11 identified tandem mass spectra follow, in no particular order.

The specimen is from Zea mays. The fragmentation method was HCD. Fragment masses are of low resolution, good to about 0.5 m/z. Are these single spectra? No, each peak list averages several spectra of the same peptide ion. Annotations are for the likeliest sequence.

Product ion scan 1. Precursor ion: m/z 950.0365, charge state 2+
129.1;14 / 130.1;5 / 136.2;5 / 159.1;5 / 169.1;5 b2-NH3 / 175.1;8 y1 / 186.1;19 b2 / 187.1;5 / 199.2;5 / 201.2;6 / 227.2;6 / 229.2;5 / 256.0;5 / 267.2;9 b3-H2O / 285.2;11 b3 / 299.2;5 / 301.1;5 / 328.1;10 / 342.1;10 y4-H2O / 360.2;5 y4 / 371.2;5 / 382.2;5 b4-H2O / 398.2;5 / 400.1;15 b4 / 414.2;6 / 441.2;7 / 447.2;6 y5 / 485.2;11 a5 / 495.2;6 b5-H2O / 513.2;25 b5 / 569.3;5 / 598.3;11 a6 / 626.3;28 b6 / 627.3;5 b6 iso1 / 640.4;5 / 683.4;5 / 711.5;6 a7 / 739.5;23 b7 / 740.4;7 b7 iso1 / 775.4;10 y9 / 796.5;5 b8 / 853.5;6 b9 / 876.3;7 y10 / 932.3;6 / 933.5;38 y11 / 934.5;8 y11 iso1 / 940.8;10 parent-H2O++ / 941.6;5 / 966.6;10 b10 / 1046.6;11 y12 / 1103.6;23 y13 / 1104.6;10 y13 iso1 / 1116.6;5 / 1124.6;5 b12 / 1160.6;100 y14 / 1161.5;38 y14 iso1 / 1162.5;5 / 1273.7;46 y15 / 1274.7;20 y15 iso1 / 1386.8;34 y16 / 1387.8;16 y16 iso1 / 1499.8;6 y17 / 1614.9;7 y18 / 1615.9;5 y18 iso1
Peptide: GKVDILIGGIGTGGTISGAGR (0.99)
Modifications: none

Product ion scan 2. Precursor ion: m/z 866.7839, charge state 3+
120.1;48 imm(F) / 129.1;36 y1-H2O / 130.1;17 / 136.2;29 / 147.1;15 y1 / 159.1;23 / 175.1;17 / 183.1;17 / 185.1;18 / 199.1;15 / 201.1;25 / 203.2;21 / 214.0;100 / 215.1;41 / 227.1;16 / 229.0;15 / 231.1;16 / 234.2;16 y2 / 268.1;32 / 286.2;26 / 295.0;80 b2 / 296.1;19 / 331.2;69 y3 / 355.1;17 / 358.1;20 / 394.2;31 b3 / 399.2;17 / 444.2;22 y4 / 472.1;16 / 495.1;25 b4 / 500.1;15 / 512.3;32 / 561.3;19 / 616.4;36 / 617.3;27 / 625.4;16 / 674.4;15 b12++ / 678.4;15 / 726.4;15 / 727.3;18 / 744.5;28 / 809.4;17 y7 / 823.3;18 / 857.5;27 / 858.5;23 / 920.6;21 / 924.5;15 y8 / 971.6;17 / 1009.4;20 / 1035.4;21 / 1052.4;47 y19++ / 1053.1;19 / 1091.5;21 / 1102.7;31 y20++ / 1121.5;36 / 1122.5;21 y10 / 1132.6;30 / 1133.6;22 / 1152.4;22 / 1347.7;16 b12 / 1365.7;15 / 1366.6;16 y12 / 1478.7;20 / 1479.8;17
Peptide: FM(+15.99)VTPSTLLILDEPTN(+0.98)HLDIPSK (0.99)
Modifications: oxidation on M2 and deamidation on N16

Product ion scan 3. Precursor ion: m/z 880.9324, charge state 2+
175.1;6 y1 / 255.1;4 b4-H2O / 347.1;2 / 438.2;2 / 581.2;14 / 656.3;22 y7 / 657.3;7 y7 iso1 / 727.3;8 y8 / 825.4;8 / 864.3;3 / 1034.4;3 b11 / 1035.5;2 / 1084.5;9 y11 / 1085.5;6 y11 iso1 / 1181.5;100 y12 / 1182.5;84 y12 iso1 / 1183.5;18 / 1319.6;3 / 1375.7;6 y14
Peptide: GGGTLGHPWGNAPGAAANR (0.90)
Modifications: none
Organism: Zea mays

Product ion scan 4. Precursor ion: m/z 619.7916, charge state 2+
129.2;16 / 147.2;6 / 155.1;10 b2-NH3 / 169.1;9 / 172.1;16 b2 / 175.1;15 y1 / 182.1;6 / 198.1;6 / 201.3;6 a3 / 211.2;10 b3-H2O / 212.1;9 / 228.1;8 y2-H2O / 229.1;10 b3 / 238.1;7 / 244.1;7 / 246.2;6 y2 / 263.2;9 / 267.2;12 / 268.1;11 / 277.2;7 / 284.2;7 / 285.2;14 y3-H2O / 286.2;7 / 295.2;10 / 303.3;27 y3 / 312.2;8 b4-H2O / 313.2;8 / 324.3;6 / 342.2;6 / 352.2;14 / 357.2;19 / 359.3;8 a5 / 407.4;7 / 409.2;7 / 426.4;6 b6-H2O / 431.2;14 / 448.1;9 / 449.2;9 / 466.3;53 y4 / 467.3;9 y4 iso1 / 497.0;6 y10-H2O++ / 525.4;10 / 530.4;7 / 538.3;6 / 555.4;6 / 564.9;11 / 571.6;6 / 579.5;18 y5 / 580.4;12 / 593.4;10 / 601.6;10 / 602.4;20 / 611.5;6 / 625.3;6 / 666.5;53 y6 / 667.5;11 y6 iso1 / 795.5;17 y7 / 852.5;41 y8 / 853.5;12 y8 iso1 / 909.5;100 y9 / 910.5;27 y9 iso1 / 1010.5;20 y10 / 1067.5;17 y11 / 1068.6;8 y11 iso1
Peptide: GNGTGGESIYGAR (0.99)
Modifications: none

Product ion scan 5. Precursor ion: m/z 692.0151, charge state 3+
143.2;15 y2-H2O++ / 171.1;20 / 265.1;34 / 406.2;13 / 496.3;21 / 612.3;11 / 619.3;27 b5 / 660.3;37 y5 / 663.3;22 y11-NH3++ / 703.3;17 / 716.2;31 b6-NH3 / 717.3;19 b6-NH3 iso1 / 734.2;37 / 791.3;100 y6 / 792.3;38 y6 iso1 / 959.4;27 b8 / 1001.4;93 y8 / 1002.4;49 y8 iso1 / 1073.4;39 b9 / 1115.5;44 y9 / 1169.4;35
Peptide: KTM(+15.99)EINPENPIMDELRK (0.90)
Modifications: oxidation on M3

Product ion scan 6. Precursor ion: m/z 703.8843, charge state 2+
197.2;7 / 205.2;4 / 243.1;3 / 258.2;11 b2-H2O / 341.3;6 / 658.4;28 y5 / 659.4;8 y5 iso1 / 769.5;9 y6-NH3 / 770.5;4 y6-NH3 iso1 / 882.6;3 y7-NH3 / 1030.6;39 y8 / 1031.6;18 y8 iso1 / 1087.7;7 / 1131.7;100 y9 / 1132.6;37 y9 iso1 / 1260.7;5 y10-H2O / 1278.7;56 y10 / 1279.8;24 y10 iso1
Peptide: KFTMLQTWPVR (0.90)
Modifications: none
Organism: Zea mays

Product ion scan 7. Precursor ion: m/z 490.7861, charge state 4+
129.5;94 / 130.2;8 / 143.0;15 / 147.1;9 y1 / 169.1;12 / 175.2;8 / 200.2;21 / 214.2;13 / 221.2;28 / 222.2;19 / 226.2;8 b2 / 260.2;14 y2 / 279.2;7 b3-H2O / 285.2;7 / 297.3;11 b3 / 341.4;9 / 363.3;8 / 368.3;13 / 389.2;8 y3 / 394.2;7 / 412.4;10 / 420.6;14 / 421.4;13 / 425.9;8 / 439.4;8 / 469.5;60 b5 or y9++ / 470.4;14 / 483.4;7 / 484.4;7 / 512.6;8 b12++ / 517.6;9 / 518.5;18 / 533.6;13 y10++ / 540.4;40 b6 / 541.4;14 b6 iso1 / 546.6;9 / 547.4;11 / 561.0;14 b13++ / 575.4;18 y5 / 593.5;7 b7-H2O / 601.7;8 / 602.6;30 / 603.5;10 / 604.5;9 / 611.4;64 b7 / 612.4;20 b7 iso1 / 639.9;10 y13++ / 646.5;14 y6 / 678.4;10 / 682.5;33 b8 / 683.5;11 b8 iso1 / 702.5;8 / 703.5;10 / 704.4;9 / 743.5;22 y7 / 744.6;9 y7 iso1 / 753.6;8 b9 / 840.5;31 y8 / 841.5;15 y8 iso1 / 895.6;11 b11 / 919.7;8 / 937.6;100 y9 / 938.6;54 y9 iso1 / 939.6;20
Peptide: KPATAAAAAAAKPPPASVELK (0.99)
Modifications: none

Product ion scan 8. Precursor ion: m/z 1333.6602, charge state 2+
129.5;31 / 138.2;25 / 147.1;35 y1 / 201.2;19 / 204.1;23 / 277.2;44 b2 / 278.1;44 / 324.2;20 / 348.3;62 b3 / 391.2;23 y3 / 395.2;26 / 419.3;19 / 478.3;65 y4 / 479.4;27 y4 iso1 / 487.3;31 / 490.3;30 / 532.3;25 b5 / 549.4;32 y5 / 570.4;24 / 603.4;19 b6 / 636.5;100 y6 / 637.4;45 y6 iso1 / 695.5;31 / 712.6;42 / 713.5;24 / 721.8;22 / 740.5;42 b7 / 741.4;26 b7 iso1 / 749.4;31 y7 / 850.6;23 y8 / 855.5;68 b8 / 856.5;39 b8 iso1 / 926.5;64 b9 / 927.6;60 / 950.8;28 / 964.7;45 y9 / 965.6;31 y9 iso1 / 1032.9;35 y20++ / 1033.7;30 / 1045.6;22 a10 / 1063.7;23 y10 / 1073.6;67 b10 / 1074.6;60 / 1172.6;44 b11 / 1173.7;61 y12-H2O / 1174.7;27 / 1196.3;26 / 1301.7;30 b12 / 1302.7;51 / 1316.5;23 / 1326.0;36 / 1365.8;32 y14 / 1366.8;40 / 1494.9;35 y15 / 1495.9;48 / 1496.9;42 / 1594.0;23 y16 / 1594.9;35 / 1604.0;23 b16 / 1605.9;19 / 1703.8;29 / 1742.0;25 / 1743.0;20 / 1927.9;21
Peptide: FEALAAHDAFVESSGAVNTISASLMK (0.99)
Modifications: none

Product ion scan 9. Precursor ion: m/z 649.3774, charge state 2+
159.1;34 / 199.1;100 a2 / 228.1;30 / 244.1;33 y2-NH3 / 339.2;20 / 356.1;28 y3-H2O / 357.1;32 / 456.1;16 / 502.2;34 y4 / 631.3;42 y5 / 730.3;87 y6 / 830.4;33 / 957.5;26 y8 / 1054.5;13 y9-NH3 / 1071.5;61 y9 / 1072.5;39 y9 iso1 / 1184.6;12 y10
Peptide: ILNQVVEQLNK (0.99)
Modifications: none

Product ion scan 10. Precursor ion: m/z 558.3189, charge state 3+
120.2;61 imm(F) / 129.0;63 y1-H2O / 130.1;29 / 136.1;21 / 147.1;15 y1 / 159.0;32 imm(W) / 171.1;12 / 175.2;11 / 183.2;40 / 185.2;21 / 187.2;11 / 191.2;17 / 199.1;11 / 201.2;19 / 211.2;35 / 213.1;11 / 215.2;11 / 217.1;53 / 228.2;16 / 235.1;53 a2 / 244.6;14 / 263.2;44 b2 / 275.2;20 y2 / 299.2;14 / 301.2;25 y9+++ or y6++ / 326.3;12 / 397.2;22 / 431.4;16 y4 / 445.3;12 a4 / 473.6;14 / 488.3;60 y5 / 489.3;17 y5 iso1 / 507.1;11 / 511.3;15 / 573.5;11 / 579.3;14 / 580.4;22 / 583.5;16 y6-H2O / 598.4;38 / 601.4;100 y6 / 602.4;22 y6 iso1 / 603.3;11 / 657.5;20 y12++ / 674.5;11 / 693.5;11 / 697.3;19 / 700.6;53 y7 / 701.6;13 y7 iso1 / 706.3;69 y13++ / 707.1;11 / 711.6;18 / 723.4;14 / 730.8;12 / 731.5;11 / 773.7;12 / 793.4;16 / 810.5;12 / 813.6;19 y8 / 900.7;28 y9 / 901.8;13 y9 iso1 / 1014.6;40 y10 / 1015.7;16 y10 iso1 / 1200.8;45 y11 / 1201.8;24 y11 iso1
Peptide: FDPLWNSLVLGGVKK (0.99)
Modifications: none

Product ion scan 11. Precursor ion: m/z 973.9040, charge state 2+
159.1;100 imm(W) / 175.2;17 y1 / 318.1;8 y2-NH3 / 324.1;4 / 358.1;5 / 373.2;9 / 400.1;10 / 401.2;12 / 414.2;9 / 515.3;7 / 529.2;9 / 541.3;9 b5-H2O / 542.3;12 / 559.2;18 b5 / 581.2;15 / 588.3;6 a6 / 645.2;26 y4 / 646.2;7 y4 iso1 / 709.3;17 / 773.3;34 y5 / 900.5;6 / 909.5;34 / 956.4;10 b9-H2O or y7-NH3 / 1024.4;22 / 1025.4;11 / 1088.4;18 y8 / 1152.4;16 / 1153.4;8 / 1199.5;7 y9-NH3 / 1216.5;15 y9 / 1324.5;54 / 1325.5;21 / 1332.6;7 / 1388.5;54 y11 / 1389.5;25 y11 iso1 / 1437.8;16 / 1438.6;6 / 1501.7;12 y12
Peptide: GSDWLGDQDSIQYM(+15.99)C(+57.02)R (0.90)
Modifications: oxidation on M14 and carbamidomethylation on C15